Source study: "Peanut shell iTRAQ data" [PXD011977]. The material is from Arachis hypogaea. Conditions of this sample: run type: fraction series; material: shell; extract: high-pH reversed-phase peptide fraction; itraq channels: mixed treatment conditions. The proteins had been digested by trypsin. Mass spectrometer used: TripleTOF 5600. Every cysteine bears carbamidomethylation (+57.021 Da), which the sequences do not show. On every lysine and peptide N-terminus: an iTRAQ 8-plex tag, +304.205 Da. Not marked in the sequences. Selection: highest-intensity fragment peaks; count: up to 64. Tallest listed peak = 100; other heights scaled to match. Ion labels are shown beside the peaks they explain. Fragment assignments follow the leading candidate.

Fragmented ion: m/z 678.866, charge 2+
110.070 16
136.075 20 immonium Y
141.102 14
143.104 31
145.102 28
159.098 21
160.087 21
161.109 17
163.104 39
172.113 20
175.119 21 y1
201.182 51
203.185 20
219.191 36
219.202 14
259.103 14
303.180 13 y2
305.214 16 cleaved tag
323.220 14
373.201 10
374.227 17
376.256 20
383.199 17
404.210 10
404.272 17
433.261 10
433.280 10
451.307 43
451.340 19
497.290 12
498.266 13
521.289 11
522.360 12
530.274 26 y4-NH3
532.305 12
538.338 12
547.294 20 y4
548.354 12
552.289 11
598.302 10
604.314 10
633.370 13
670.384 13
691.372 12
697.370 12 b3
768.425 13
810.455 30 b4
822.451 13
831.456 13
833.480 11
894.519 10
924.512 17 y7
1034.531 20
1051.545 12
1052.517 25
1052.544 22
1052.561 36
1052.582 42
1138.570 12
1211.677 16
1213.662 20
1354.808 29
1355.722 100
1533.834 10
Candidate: QTYIPFQR [fairly high]
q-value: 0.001 | Precursor neutral mass: 1355.717 Da | Order taken from the database: T2-Y3, P5-F6